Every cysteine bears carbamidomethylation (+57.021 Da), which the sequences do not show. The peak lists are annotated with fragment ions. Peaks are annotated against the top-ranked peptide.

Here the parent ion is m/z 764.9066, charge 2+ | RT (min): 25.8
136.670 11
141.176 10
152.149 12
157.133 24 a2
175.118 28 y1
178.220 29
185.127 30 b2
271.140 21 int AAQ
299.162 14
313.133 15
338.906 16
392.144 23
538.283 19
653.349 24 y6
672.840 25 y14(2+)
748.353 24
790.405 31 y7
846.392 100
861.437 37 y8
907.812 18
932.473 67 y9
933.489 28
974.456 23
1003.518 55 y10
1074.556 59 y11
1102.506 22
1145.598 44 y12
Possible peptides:
1) LAAQAAAAAHAAQAHR 99%
PTMs: none
Error: -2.1 ppm
Intensity explained: 55%
Bonds covered: 9 of 15
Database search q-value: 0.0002
Precursor neutral mass: 1527.799 Da
Stretches of unproven order: L1-A2, A3-Q4, A11-H15

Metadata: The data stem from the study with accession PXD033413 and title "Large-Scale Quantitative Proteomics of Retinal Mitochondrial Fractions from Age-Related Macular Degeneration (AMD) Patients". Sample source (organism): Homo sapiens. Experimental condition: material: retinal pigment epithelium, organelle-enriched fraction; clinical group: no AMD (Minnesota Grading System stage 1). Proteins were proteolysed with trypsin. The experiment used Orbitrap Fusion Lumos as its mass spectrometer.